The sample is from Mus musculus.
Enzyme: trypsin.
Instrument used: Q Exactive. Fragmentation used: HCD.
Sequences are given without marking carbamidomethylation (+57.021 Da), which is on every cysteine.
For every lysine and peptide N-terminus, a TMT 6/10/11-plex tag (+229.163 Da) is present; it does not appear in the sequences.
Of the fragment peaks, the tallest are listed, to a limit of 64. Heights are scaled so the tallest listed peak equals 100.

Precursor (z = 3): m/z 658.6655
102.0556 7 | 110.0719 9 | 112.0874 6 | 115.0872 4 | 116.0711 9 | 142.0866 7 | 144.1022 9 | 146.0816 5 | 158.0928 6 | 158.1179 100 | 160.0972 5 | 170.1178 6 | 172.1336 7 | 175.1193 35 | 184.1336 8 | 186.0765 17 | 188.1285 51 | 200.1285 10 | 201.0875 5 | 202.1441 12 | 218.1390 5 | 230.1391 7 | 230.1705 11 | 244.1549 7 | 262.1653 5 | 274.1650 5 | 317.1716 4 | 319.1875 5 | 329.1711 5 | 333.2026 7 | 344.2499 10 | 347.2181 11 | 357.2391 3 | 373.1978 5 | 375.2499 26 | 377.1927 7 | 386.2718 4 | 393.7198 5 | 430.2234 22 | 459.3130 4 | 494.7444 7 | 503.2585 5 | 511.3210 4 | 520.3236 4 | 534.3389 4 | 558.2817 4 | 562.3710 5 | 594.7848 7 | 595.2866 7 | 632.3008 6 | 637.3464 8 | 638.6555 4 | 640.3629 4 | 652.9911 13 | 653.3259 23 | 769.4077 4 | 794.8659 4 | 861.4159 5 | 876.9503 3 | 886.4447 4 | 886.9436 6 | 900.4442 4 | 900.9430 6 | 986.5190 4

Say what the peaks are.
{"175.1193": "y1", "653.3259": "parent-NH3^3+ iso1", "430.2234": "y7^2+", "652.9911": "parent-NH3^3+", "230.1705": "whole tag", "494.7444": "y8^2+", "595.2866": "y10^2+ iso1", "102.0556": "imm. E", "594.7848": "y10^2+", "632.3008": "y5", "112.0874": "imm. R-NH3", "158.0928": "y1-NH3", "900.9430": "b14^2+ iso1", "393.7198": "b5^2+", "503.2585": "y4", "900.4442": "b14^2+", "640.3629": "b4-NH3", "511.3210": "b3-NH3", "794.8659": "y14^2+", "769.4077": "b5-NH3", "558.2817": "b8^2+", "386.2718": "b1", "986.5190": "b7"}

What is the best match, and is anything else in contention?
  RAAEEAEEAREQAER | 99%

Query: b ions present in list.
b1, b5, b7, b8 and b14.

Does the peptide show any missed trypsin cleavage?
Missed sites: 2, after R1 and R10.